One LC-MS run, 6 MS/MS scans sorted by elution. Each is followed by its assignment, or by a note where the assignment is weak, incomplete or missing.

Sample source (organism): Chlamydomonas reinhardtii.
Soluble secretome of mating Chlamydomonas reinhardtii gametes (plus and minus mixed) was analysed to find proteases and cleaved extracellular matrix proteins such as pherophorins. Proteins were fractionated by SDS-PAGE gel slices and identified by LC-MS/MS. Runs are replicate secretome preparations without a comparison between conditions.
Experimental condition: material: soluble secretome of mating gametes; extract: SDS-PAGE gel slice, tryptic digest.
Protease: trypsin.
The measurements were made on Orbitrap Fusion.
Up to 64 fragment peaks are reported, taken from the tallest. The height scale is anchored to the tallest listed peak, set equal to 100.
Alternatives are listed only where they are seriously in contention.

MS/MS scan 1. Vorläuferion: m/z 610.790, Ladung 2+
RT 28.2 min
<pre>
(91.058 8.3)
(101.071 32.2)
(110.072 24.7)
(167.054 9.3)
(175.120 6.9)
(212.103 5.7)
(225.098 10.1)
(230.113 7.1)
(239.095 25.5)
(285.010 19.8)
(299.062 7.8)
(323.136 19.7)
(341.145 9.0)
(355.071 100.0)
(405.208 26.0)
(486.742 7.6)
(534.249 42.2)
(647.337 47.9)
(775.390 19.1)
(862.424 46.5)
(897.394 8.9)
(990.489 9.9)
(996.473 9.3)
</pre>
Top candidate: unassigned

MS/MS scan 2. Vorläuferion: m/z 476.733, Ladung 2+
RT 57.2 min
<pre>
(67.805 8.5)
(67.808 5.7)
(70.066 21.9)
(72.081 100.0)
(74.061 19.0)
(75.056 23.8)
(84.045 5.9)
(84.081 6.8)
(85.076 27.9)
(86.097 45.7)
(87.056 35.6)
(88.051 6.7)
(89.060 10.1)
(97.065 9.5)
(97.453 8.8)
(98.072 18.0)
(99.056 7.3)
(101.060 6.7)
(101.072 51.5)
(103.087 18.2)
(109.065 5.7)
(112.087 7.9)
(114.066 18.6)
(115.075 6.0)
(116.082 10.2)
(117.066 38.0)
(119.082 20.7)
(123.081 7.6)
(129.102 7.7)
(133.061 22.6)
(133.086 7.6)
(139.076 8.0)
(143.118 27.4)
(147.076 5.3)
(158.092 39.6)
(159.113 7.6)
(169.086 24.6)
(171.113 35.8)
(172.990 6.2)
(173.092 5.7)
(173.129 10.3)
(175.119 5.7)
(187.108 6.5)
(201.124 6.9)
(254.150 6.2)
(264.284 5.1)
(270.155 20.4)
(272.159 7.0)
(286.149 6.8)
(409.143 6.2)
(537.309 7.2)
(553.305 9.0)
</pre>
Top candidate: none found

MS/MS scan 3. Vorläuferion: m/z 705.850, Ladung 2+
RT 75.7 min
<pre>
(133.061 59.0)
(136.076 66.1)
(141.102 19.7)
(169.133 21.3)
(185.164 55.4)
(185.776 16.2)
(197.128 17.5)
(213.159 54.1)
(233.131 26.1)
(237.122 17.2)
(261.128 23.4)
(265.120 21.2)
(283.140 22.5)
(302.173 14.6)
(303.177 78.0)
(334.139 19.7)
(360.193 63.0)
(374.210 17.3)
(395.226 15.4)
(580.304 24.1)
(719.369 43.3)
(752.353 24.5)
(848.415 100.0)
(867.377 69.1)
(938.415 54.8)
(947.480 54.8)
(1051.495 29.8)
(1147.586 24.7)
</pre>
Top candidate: unknown

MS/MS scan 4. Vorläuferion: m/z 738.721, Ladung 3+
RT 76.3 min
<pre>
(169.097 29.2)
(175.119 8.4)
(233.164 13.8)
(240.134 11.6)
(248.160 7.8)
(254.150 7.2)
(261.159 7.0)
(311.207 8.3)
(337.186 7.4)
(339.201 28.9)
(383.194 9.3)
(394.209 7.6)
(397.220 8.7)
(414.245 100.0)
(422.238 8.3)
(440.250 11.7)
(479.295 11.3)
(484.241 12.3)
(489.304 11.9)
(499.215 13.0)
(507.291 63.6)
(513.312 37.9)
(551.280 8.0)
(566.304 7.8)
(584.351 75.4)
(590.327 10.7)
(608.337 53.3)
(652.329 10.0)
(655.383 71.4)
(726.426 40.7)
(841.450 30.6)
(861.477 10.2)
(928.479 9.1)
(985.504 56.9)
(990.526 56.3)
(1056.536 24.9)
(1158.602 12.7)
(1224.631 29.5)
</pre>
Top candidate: none found

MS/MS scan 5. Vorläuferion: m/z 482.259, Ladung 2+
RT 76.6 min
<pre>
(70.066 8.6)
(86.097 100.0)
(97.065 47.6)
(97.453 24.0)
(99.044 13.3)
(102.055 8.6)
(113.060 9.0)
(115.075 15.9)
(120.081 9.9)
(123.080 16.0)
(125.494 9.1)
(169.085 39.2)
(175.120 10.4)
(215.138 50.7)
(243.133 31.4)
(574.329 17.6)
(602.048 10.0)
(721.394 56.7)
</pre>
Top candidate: no reliable match

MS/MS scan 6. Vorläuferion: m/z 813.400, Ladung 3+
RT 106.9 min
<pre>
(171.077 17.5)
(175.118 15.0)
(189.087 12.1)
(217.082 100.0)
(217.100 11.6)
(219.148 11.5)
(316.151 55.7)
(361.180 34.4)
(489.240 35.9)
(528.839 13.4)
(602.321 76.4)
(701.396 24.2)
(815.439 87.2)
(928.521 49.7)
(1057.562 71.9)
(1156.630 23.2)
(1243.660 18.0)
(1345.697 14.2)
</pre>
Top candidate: no peptide assigned